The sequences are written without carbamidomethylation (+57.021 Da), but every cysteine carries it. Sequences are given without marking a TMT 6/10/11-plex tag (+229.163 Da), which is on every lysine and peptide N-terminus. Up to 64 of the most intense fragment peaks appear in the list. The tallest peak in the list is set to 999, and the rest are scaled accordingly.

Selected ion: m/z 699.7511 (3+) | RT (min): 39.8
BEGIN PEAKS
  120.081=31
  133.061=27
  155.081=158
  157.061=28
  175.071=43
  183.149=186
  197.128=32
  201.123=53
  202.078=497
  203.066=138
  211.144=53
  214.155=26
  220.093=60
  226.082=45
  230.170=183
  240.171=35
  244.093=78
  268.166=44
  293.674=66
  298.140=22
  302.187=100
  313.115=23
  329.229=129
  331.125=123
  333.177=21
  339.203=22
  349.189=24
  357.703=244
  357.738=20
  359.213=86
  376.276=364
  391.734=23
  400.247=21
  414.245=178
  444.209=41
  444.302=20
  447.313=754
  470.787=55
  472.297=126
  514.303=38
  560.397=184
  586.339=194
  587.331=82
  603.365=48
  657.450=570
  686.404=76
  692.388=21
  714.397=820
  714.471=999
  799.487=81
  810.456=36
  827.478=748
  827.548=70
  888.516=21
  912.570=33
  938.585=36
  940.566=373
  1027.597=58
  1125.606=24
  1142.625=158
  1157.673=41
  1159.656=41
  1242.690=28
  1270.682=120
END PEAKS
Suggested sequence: EINQLISDQIGPIAK
Chance of being right: 99%
Could also be: n/a
Elemental formula: C88[13C]8H163N21[15N]2O28
Calculated monoisotopic mass: 2096.2247 Da
Share of listed intensity explained: 80%
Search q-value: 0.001
Observed mass: 2096.231 Da
Fragment ions:
mz,ion
155.081,internal GP
175.071,internal SD-28
183.149,internal PI-28
201.123,internal IS
203.066,internal SD
211.144,internal PI
230.170,whole tag
244.093,internal DQ
268.166,internal IGP
313.115,internal SDQ-18
329.229,y4^2+
331.125,internal SDQ
339.203,internal GPIA
357.738,y5^2+
359.213,b1
376.276,y1
444.209,internal ISDQ
444.302,a2
447.313,y2
472.297,b2
560.397,y3
586.339,b3
657.450,y4
686.404,a4
714.397,b4
714.471,y5
799.487,a5
810.456,b5-17
827.478,b5
827.548,y6
912.570,a6
938.585,y7-17
940.566,b6
1027.597,b7
1125.606,b8-17
1142.625,b8
1157.673,y9
1242.690,a9
1270.682,b9

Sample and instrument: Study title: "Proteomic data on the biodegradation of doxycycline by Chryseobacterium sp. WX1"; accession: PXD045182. Source organism: Chryseobacterium sp. P567. Sample details: strain: WX1; material: cells; time: 24 h; medium: doxycycline degradation medium. Cleaved with trypsin. These are HCD spectra acquired on Orbitrap Exploris 480.